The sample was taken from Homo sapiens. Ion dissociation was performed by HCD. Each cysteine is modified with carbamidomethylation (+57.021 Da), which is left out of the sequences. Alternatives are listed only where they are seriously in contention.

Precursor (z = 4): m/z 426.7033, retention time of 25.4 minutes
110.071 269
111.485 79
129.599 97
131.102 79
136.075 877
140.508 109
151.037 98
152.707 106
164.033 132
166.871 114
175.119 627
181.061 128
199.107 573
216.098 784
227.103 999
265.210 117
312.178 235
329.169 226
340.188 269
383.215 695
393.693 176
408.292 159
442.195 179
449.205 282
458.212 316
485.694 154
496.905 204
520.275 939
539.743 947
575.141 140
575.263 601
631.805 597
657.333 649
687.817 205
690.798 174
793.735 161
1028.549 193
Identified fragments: [(110.071, "imm(H)"), (136.075, "imm(Y)"), (175.119, "y1+"), (199.107, "int PE-CO"), (216.098, "b2+"), (227.103, "int PE"), (312.178, "y2+"), (329.169, "y5++"), (340.188, "int PEL"), (383.215, "y3+"), (393.693, "y6++"), (442.195, "b4+"), (449.205, "y7-H2O++"), (458.212, "y7++"), (496.905, "y12+++"), (520.275, "y4+"), (539.743, "y8++"), (575.263, "y9++"), (631.805, "y10++"), (657.333, "y5+")]
Candidates, best first:
1) SQPELAYEEHHAHR | 0.99
Modified residues: none
Chemical formula: C73H106N24O24
Monoisotopic mass: 1702.7812 Da
Error: +1.7 ppm
Backbone bonds with an ion: 11 of 13
Protein match: Xaa-Arg dipeptidase (PM20D2, Q8IYS1)
Protein positions: 47-60
Measured neutral mass: 1702.784 Da
Order not shown by the fragments: S1-Q2, P3-E4